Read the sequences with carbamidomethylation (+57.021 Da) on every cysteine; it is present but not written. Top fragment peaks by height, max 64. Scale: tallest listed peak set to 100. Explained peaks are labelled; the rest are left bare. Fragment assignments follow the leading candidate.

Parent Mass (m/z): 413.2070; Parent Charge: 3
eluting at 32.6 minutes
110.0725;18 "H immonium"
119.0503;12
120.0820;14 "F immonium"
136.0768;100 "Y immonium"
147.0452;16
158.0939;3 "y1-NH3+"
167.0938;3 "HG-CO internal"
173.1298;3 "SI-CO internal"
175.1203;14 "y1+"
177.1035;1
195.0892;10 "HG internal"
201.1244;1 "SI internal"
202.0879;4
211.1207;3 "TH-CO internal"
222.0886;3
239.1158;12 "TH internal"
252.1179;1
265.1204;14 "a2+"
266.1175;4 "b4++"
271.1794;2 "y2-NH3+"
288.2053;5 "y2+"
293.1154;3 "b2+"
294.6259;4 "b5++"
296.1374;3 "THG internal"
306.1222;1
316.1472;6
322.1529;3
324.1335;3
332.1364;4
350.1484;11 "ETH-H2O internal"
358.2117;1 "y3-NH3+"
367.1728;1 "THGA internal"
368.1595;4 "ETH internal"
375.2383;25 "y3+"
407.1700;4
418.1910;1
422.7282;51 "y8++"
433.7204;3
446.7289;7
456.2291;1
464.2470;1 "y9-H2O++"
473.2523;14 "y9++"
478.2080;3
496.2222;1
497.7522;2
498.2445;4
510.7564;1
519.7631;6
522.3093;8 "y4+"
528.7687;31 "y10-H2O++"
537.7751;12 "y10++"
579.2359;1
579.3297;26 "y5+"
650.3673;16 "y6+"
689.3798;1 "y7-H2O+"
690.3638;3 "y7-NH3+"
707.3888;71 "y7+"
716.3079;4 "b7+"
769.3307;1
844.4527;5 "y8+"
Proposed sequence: YETHGAGFSIR
P(correct): 0.99
Elemental formula: C55H80N16O17 | Theoretical neutral mass: 1236.5887 Da | Precursor mass error: +8.4 ppm | Stretches of unproven order: none

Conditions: Sample species: Homo sapiens. Fragmentation technique: HCD.